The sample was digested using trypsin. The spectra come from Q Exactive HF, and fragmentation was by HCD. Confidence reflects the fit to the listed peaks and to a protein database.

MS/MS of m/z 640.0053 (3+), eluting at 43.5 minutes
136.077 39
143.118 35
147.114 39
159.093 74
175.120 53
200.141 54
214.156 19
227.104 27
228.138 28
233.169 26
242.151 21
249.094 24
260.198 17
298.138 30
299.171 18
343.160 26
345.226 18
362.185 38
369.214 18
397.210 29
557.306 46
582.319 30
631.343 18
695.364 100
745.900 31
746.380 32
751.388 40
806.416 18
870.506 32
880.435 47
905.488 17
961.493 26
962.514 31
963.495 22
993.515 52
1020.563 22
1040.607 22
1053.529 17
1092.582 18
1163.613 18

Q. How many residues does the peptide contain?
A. The peptide is 17 residues long.

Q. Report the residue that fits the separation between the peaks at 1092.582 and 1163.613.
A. A residue mass of 71.037, that of alanine (A), matches the observed gap of 71.031.

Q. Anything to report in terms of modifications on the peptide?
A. Yes, the following: carbamidomethylation on H12.

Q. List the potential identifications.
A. AGLWTPEAVIEH[+57.0215]PDAVR [0.90]

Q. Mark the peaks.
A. 695.36 -> y12++ | 159.09 -> imm W | 175.12 -> y1 | 993.52 -> y8 | 880.44 -> y7 | 557.31 -> y5 | 751.39 -> y6 | 582.32 -> y10++ | 397.21 -> internal PEAV | 227.10 -> internal PE | 1020.56 -> b10-H2O | 242.15 -> b3 | 214.16 -> a3 | 345.23 -> y3 | 1163.61 -> y10 | 1092.58 -> y9

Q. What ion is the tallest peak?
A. The ion y12++ gives the peak at m/z 695.364; it corresponds to the last 12 residues (PEAVIEHPDAVR), charge 2+.